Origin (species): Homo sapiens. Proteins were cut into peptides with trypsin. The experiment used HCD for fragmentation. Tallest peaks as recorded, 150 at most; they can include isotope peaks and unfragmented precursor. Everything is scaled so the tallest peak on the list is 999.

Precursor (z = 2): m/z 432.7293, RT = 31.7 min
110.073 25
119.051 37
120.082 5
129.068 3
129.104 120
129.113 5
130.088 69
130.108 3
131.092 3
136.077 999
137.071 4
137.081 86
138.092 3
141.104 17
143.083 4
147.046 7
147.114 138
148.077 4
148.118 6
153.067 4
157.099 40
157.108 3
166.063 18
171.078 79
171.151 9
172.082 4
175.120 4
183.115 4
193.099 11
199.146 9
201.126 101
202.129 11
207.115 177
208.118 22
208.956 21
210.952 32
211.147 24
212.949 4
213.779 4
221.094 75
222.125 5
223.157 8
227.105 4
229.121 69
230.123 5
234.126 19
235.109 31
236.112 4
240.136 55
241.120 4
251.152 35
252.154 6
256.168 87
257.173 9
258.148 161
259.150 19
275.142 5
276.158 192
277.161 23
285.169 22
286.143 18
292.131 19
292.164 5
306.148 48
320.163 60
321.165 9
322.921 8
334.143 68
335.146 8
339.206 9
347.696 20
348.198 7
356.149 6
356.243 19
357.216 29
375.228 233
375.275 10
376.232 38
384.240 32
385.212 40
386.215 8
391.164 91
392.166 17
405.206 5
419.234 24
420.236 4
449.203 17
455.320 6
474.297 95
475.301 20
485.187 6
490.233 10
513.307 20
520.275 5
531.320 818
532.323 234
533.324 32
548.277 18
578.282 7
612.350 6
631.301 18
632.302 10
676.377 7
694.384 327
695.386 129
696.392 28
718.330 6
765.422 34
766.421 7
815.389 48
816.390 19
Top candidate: [+42.0106]-GAYGVVEK
Reliability: confident
Chemical formula: C39H61N9O13; Theoretical neutral mass: 863.4389 Da; Precursor mass error: +6.0 ppm; Residues whose order the peaks leave open: none
Peak labels: y1+ at 147.11; y2+ at 276.16; y3+ at 375.23; y4+ at 474.30; y5+ at 531.32; y6+ at 694.38; y6++ at 347.70; y7+ at 765.42; b2+ at 171.08; b3+ at 334.14; b4+ at 391.16; b5+ at 490.23; y1-H2O+ at 129.10; y1-NH3+ at 130.09; y2-H2O+ at 258.15; y3-H2O+ at 357.22; y5-H2O+ at 513.31; y6-H2O+ at 676.38; b2-H2O+ at 153.07; a2+ at 143.08; a3+ at 306.15; internal-GV at 157.10; internal-VV-CO at 171.15; internal-YG-CO at 193.10; internal-VV at 199.15; internal-VE-CO at 201.13; internal-AY-CO at 207.12; internal-YG at 221.09; internal-VE at 229.12; internal-AY at 235.11; internal-GVV at 256.17; internal-AYG at 292.13; internal-YGV at 320.16; internal-GVVE at 385.21; internal-YGVV at 419.23; imm(Y) at 136.08; y1-H2O+ isotope at 130.11; y1-NH3+ isotope at 131.09; imm(Y) isotope at 137.08; y1+ isotope at 148.12; b2+ isotope at 172.08; internal-VE-CO isotope at 202.13; internal-AY-CO isotope at 208.12; internal-VE isotope at 230.12; internal-AY isotope at 236.11; internal-GVV isotope at 257.17; y2-H2O+ isotope at 259.15; y2+ isotope at 277.16; internal-YGV isotope at 321.17; b3+ isotope at 335.15; y6++ isotope at 348.20; y3+ isotope at 376.23; internal-GVVE isotope at 386.22; b4+ isotope at 392.17; internal-YGVV isotope at 420.24; y4+ isotope at 475.30; y5+ isotope at 532.32; y5+ 2nd isotope at 533.32; y6+ isotope at 695.39; y6+ 2nd isotope at 696.39; y7+ isotope at 766.42